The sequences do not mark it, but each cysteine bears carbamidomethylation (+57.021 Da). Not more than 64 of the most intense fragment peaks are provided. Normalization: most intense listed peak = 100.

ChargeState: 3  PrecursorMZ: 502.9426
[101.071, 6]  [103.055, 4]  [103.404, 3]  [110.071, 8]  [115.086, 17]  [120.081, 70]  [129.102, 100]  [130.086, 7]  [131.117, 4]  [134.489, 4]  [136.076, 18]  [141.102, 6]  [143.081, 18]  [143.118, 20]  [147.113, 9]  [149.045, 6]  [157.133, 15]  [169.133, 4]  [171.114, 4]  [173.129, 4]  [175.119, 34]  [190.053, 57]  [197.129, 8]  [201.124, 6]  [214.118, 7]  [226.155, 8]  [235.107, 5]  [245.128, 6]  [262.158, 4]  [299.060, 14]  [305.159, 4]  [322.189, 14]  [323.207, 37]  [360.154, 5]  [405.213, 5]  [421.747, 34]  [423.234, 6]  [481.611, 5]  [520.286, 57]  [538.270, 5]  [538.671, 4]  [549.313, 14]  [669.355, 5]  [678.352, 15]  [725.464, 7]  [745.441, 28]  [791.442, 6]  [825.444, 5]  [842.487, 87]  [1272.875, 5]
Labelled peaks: 175.119 y1 +R, 322.189 y2 +F, 423.234 y3 +T, 520.286 y4 +P, 745.441 y6 +PK, 842.487 y7 +P, 421.747 y7^2, 190.053 b1 +[Acetyl]-M[Oxidation], 305.159 y2-NH3, 360.154 b3-CH4SO, 481.611 precursor-CH4SO^3, 173.129 int(SL-CO), 201.124 int(SL), 226.155 int(KP), 235.107 int(FS), 323.207 int(KPP), 120.081 imm F
Top hit: [Acetyl]-M[Oxidation]FSLKPPKPTFR (secure, 99%)
Precursor mass error: -0.3 ppm | Matched intensity: 56% | Backbone bonds with an ion: 7 of 11 | Protein: Myotubularin-related protein 10 (MTMR10, Q9NXD2) | Location: 1-12 | Protein's organism: Homo sapiens | Stretches of unproven order: F2-K5, P7-K8

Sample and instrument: The sample was prepared from Homo sapiens. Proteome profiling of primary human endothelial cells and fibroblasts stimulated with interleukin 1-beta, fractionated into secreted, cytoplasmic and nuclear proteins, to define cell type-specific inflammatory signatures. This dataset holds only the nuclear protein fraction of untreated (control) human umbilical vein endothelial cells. Proteins were proteolysed with trypsin. These are HCD spectra.